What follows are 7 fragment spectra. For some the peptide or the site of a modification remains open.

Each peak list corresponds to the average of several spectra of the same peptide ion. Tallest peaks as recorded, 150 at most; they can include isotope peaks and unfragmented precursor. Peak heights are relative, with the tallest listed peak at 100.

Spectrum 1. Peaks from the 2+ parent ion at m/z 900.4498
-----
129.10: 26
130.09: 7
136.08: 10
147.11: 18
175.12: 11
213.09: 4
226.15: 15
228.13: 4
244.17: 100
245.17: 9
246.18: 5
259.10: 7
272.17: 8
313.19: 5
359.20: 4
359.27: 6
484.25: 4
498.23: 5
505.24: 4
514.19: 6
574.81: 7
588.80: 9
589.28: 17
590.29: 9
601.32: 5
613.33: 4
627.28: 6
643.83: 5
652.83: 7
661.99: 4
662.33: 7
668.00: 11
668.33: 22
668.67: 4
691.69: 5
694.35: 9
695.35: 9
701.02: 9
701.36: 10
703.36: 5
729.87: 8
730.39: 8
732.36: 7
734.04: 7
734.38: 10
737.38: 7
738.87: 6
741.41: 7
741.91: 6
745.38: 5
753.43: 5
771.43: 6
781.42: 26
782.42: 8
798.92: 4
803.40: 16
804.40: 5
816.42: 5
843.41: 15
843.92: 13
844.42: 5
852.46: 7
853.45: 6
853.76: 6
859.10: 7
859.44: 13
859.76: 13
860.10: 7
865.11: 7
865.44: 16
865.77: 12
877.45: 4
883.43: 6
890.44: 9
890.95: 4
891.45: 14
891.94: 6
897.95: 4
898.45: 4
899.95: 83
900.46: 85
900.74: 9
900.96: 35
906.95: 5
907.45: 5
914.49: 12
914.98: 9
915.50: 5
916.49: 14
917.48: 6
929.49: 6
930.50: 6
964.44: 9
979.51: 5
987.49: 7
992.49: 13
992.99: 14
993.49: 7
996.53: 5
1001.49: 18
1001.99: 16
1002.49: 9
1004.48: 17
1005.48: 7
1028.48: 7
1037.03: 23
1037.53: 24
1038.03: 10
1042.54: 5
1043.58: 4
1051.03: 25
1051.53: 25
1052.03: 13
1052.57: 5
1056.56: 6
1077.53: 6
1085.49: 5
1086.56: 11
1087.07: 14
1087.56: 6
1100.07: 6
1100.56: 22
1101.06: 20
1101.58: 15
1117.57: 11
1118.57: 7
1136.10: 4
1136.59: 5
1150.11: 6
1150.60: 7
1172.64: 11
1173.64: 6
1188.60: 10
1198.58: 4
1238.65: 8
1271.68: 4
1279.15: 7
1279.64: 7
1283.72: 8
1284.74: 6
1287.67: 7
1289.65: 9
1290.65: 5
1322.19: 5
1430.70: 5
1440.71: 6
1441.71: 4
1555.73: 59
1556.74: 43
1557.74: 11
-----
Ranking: {"LPDWDAK(cm)IANLSGGER": "90%"}
PTMs: carboxymethylation on K7 | Cleavages seen: 6 of 15
Identified fragments:
900.46 → prec++
900.96 → prec++ isotope
803.40 → y8
891.45 → prec-H2O++
916.49 → y9
175.12 → y1
732.36 → y7
627.28 → b5
917.48 → y9 isotope
891.94 → prec-H2O++ isotope
804.40 → y8 isotope
505.24 → y5

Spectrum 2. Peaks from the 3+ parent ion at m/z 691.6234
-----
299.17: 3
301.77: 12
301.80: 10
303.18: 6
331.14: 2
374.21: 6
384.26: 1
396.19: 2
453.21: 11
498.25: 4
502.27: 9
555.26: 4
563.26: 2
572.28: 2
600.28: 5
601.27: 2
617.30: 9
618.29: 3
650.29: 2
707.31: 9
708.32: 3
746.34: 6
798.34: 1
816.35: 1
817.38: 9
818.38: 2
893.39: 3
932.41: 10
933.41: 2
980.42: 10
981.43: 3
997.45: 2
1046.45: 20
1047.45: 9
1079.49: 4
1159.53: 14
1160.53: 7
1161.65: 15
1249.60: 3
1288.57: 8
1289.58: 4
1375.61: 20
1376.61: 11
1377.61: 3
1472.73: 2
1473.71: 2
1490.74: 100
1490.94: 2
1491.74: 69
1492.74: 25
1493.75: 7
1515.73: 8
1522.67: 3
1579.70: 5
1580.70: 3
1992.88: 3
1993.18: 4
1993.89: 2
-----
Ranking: {"EIGNGFS(ph)ELNDAEDQAQR": "99%"}
PTMs: phosphorylation on S7 | Cleavages seen: 11 of 17
Identified fragments:
1046.45 → y9
1159.53 → y10
453.21 → b5-H2O
932.41 → y8
817.38 → y7
502.27 → y4
617.30 → y5
1047.45 → y9 isotope
1288.57 → y11
1160.53 → y10 isotope
746.34 → y6
303.18 → y2
374.21 → y3
600.28 → b6-H2O
1289.58 → y11 isotope
618.29 → b6
818.38 → y7 isotope
933.41 → y8 isotope
601.27 → b6-H2O isotope
396.19 → b4-H2O
816.35 → b8-H3PO4

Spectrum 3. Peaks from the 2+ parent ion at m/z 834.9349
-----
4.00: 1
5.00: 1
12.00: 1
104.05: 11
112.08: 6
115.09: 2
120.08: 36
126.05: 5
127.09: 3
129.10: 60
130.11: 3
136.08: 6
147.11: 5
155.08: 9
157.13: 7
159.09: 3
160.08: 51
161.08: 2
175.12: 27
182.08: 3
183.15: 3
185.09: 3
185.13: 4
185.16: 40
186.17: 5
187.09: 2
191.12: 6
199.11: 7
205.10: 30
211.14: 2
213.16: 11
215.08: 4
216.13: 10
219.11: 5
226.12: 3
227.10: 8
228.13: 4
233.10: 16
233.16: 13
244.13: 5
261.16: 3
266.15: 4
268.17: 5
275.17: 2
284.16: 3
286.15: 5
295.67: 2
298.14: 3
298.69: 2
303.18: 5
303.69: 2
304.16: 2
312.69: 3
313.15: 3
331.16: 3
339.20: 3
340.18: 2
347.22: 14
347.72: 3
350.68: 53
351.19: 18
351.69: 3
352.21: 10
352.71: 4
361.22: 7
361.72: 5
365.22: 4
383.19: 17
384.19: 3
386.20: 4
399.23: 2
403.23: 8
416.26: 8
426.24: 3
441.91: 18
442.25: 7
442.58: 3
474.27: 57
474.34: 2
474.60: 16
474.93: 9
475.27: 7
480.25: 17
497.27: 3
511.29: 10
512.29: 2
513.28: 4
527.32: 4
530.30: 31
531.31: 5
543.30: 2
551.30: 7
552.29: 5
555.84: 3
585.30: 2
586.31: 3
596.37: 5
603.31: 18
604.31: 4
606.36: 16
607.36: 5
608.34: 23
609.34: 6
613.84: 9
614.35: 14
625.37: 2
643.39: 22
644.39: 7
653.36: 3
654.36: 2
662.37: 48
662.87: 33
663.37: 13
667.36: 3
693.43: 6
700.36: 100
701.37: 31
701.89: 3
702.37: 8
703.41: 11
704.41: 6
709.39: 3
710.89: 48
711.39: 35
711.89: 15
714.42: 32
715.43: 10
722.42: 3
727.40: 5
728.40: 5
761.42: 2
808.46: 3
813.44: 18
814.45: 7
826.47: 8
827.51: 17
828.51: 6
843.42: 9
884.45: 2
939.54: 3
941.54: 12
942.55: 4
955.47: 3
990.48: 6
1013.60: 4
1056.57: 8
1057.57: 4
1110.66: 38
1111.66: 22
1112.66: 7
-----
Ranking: {"M(ox)TPPGLDKLPEAVER": "99%"}
PTMs: oxidation on M1 | Cleavages seen: 13 of 14
Identified fragments:
700.36 → y6
474.27 → y4
662.37 → y12++
710.89 → y13++
711.39 → y13++ isotope
662.87 → y12++ isotope
701.37 → y6 isotope
175.12 → y1
608.34 → int. PPGLDK
603.31 → y5
813.44 → y7
383.19 → int. PGLD
480.25 → int. PPGLD
711.89 → y13++ 2nd isotope
663.37 → y12++ 2nd isotope
941.54 → y8
104.05 → Imm-M
511.29 → int. PGLDK
613.84 → y11++
1056.57 → y9
403.23 → y3
702.37 → y6 2nd isotope
814.45 → y7 isotope
609.34 → int. PPGLDK isotope
268.17 → int. PGL
286.15 → y2-H2O
365.22 → int. PPGL
386.20 → y3-NH3
942.55 → y8 isotope
604.31 → y5 isotope
1057.57 → y9 isotope
298.14 → int. PEA
384.19 → int. PGLD isotope
653.36 → y12-H2O++
185.09 → b2-CH4SO
701.89 → y13-H2O++
585.30 → y5-H2O
512.29 → int. PGLDK isotope
304.16 → y2
340.18 → int. LPE
761.42 → y14++

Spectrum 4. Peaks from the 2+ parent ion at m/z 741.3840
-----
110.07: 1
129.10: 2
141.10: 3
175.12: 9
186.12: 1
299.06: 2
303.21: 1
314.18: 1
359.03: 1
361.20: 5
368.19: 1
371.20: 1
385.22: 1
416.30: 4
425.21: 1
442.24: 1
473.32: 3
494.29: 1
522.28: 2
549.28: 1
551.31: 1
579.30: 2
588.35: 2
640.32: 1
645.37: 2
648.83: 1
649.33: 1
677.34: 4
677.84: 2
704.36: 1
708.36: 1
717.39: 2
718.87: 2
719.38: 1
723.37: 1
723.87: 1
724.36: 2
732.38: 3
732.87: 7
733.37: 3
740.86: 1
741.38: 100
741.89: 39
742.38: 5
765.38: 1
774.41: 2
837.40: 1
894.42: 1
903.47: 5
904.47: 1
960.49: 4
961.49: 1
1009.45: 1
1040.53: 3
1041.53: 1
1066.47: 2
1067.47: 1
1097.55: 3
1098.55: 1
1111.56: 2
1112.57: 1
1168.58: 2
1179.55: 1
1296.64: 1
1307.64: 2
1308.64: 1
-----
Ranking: {"KGQAH(cam)WEGDIKR": "45%", "KGQAHWEGD(cam)IKR": "40%", "KGQAHWE(cam)GDIKR": "10%"}
Too few site-determining ions to place the modification firmly.
Identified fragments (top candidate):
741.38 → prec++
741.89 → prec++ isotope
175.12 → y1
732.87 → prec-NH3++
903.47 → y7
742.38 → prec++ 2nd isotope
677.34 → y11++
416.30 → y3
1097.55 → y8
732.38 → prec-H2O++
733.37 → prec-NH3++ isotope
1066.47 → b9
717.39 → y6
588.35 → y5
579.30 → b5
1307.64 → b11
1168.58 → y9
677.84 → y11++ isotope
110.07 → Imm-H
648.83 → y10++
1098.55 → y8 isotope
904.47 → y7 isotope
894.42 → b7
549.28 → y8++
385.22 → b4
1296.64 → y10
765.38 → b6
551.31 → a5
640.32 → y10-NH3++
1067.47 → b9 isotope
649.33 → y10++ isotope
1308.64 → b11 isotope
314.18 → b3
368.19 → b4-NH3
186.12 → b2
1179.55 → b10
303.21 → y2

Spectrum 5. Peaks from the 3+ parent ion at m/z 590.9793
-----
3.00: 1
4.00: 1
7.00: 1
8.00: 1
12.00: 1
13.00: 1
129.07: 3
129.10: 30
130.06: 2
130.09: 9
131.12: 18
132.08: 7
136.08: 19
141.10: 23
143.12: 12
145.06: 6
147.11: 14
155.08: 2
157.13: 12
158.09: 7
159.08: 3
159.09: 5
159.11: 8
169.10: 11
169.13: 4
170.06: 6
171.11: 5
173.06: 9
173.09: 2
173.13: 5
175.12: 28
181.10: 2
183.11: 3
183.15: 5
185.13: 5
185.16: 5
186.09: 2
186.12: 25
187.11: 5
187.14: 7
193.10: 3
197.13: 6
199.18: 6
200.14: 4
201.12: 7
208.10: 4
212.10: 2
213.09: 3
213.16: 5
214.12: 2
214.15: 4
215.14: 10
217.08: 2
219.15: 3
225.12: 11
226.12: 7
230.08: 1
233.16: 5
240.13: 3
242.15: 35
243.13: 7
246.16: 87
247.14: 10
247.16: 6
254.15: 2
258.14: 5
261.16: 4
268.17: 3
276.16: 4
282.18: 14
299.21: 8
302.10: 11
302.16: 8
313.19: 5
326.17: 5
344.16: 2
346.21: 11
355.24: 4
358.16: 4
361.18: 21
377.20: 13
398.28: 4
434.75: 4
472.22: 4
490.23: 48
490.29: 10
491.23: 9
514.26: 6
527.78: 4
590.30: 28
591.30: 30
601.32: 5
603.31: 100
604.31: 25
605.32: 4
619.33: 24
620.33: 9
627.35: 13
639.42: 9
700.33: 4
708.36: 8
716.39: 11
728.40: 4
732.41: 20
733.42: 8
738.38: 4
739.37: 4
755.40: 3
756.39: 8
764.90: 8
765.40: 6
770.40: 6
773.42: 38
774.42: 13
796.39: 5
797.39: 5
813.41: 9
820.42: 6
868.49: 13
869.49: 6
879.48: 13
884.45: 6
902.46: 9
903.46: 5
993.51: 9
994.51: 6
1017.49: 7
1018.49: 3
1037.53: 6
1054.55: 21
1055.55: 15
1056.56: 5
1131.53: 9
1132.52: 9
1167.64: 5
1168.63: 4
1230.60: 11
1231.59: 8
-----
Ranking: {"LQIK(cm)VNDEGIIEDAR": "99%"}
PTMs: carboxymethylation on K4 | Cleavages seen: 13 of 14
Identified fragments:
603.31 → y5
246.16 → y2
490.23 → y4
773.42 → y7
242.15 → b2
175.12 → y1
186.12 → int. VN-CO
604.31 → y5 isotope
361.18 → y3
774.42 → y7 isotope
143.12 → int. GI-CO
302.10 → int. DEG
225.12 → b2-NH3
716.39 → y6
1230.60 → y11
215.14 → int. IE-CO
1131.53 → y10
902.46 → y8
491.23 → y4 isotope
1132.52 → y10 isotope
302.16 → y5++
1231.59 → y11 isotope
756.39 → y7-NH3
158.09 → y1-NH3
243.13 → int. IE
1017.49 → y9
1037.53 → b9-H2O
247.16 → y2 isotope
820.42 → y14-H2O++
884.45 → y8-H2O
171.11 → int. GI
903.46 → y8 isotope
355.24 → b3
358.16 → int. IED
214.15 → a2
605.32 → y5 2nd isotope
472.22 → y4-H2O
755.40 → y7-H2O
1018.49 → y9 isotope
181.10 → y3++
344.16 → y3-NH3
214.12 → int. VN
230.08 → int. ND

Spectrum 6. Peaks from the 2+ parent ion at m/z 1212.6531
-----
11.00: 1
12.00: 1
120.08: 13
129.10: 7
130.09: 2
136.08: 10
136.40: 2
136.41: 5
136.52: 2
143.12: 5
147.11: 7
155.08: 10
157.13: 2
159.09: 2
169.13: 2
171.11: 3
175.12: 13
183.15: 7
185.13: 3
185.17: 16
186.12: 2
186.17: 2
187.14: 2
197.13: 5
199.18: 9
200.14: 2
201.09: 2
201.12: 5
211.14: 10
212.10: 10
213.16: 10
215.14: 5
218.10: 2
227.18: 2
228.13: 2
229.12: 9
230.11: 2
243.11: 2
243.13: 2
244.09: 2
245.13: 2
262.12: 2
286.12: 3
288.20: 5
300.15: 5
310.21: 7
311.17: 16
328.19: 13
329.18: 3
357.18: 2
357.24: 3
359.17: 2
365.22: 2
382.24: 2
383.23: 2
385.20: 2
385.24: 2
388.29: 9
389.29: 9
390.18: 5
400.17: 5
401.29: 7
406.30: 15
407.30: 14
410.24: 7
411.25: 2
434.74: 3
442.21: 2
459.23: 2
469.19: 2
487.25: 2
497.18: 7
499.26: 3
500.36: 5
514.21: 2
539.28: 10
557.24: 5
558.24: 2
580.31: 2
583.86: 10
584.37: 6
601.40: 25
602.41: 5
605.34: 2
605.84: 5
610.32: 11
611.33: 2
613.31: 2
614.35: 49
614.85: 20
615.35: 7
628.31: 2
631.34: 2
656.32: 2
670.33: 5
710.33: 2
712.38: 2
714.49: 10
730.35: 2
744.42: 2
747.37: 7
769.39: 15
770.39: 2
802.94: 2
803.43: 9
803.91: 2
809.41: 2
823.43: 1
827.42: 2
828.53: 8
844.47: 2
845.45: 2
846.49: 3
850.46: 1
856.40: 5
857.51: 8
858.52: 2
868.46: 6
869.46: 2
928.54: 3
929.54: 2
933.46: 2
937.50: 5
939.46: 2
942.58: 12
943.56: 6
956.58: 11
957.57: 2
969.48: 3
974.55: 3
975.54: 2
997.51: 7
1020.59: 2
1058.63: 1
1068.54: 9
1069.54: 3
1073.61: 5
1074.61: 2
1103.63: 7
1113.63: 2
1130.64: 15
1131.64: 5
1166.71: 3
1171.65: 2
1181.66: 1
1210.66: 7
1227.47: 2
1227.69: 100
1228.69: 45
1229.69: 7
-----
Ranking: {"LVDM(ox)PNVVEAIPGMNNITVILR": "85%", "LVDMPNVVEAIPGM(ox)NNITVILR": "10%"}
Too few site-determining ions to place the modification firmly.
PTMs: oxidation on M4 | Cleavages seen: 14 of 21
Identified fragments (top candidate):
1227.69 → y11
614.35 → y11++
1228.69 → y11 isotope
601.40 → y5
614.85 → y11++ isotope
185.17 → a2
311.17 → int. PNV
1130.64 → y10
175.12 → y1
328.19 → b3
942.58 → y8
610.32 → int. PNVVEA
155.08 → int. PG
714.49 → y6
213.16 → b2
211.14 → int. IP
539.28 → int. PNVVE
212.10 → int. PN
199.18 → int. IL-CO
229.12 → int. VE
828.53 → y7
410.24 → int. PNVV
1210.66 → y11-NH3
183.15 → int. IP-CO
401.29 → y3
1229.69 → y11 2nd isotope
615.35 → y11++ 2nd isotope
201.12 → int. TV
602.41 → y5 isotope
605.84 → y11-NH3++
400.17 → int. PGMN
500.36 → y4
1131.64 → y10 isotope
1073.61 → y9
288.20 → y2
215.14 → int. IT
197.13 → int. IT-H2O
300.15 → int. VEA
185.13 → int. AI
286.12 → int. PGM
329.18 → int. NIT
227.18 → int. IL
611.33 → int. PNVVEA isotope
157.13 → int. AI-CO
975.54 → y18++
201.09 → int. EA
186.17 → a2 isotope
411.25 → int. PNVV isotope
1074.61 → y9 isotope
605.34 → y11-H2O++
1113.63 → y10-NH3
514.21 → int. PGMNN
200.14 → int. NI-CO
187.14 → int. IT-CO
228.13 → int. NI

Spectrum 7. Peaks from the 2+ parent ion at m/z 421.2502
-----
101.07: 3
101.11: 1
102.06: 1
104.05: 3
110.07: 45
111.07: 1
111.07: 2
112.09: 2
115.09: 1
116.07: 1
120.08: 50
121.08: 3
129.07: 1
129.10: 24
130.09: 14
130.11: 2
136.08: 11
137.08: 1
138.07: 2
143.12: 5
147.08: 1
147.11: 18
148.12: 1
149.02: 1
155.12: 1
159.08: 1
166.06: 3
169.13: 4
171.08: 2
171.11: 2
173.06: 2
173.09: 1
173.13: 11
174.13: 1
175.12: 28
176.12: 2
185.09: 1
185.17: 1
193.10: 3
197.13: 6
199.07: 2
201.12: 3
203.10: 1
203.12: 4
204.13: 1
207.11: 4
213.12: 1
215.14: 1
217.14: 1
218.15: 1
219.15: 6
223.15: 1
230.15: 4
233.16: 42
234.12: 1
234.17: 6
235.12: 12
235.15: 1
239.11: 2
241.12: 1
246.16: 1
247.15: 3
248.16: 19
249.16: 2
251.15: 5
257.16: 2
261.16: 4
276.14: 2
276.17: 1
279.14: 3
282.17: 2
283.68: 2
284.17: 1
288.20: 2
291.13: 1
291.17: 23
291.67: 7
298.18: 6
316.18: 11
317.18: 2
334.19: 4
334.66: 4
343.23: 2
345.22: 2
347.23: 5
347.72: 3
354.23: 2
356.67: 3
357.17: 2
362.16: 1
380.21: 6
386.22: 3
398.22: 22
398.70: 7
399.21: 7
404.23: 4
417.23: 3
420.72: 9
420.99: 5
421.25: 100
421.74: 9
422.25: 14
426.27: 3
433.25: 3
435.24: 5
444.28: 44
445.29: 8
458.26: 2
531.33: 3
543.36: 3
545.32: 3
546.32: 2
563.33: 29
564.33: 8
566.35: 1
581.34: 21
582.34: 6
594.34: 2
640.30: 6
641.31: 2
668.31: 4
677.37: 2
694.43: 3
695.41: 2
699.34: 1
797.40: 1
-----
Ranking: {"FIHPVTK": "99%"}
PTMs: none | Cleavages seen: 6 of 6
Identified fragments:
421.25 → prec++
120.08 → Imm-F
110.07 → Imm-H
444.28 → y4
233.16 → a2
563.33 → y5-H2O
129.10 → y1-H2O
291.17 → y5++
398.22 → b3
581.34 → y5
248.16 → y2
147.11 → y1
130.09 → y1-NH3
235.12 → int. HP
173.13 → int. VT-CO
564.33 → y5-H2O isotope
445.29 → y4 isotope
399.21 → b3 isotope
291.67 → y5++ isotope
298.18 → int. PVT
380.21 → b3-H2O
197.13 → int. PV
582.34 → y5 isotope
234.17 → a2 isotope
347.23 → y3
251.15 → int. IH
435.24 → int. HPVT
334.19 → int. HPV
169.13 → int. PV-CO
230.15 → y2-H2O
261.16 → b2
201.12 → int. VT
121.08 → Imm-F isotope
426.27 → y4-H2O
694.43 → y6
347.72 → y6++
594.34 → b5
111.07 → Imm-H isotope
249.16 → y2 isotope
677.37 → b6-H2O
282.17 → y5-H2O++
130.11 → y1-H2O isotope
223.15 → int. IH-CO
101.11 → Imm-K
174.13 → int. VT-CO isotope
566.35 → a5
148.12 → y1 isotope

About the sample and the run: Organism: Escherichia coli. The fragments were produced by HCD.